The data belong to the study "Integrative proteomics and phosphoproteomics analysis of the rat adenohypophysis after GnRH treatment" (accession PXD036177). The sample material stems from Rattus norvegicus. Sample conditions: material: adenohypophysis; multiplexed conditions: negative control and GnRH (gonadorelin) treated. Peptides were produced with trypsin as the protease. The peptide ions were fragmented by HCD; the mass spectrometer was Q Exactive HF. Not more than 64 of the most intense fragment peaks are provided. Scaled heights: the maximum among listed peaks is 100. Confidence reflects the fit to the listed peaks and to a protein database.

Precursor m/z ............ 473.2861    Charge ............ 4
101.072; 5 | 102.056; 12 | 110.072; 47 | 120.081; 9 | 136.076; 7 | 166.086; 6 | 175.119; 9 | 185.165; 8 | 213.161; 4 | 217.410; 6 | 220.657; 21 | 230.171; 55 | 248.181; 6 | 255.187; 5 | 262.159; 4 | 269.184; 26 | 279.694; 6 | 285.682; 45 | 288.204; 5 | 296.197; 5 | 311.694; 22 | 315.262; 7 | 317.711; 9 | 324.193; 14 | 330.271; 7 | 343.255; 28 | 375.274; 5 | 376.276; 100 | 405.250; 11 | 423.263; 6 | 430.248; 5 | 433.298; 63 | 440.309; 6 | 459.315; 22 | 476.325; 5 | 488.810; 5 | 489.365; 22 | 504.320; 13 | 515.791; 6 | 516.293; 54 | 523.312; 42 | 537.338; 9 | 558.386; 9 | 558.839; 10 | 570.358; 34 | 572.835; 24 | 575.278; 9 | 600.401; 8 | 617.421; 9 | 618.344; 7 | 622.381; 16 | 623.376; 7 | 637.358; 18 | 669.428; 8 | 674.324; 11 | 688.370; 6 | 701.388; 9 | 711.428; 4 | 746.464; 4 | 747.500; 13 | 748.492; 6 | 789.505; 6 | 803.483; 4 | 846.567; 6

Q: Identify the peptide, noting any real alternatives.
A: (+229.16)-AEEDK(+229.16)LEQIK(+229.16)
Certainty: secure

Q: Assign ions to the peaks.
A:
mz,ion
376.28,y1+
489.37,y2+
617.42,y3+
746.46,y4+
430.25,b2+
674.32,b4+
516.29,b5++
572.84,b6++
637.36,b7++
701.39,b8++
600.40,y3-NH3+
101.07,imm. Q
102.06,imm. E
230.17,cleaved tag
Probable second peptide in the scan: (+229.16)-IPPPLVHGK(+229.16)/3 at m/z 472.64, with y2+ 433.30, b2+ 440.31, y3+ 570.36, y4+ 669.43, b5+ 747.50, b6+ 846.57